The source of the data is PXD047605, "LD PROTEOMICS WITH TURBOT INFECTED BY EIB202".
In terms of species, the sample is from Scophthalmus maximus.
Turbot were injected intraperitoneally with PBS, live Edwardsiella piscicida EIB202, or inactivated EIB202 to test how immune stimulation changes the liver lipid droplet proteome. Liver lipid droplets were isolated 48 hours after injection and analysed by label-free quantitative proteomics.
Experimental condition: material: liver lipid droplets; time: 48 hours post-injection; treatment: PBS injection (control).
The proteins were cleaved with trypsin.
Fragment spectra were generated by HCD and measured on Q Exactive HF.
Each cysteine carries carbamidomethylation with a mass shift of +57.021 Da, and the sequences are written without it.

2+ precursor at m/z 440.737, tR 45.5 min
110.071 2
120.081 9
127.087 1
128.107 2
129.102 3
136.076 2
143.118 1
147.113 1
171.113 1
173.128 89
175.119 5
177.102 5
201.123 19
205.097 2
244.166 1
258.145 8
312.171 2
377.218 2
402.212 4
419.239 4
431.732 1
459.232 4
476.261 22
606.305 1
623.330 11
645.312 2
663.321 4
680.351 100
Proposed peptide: SLGFGPFR (near certain)
Modified residues: none | Elemental formula: C42H61N11O10 | Share of listed intensity explained: 95% | Cleavages seen: 5 of 7 | Observed mass: 879.459 Da
Assigned peaks: 120.081 -> immonium F; 143.118 -> int(LG-CO); 171.113 -> int(LG); 173.128 -> a2; 175.119 -> y1; 177.102 -> int(GF-CO); 201.123 -> b2; 205.097 -> int(GF); 258.145 -> b3; 312.171 -> y5^2; 402.212 -> y3-NH3; 419.239 -> y3; 431.732 -> p-H2O^2; 459.232 -> y4-NH3; 476.261 -> y4; 606.305 -> y5-NH3; 623.330 -> y5; 663.321 -> y6-NH3; 680.351 -> y6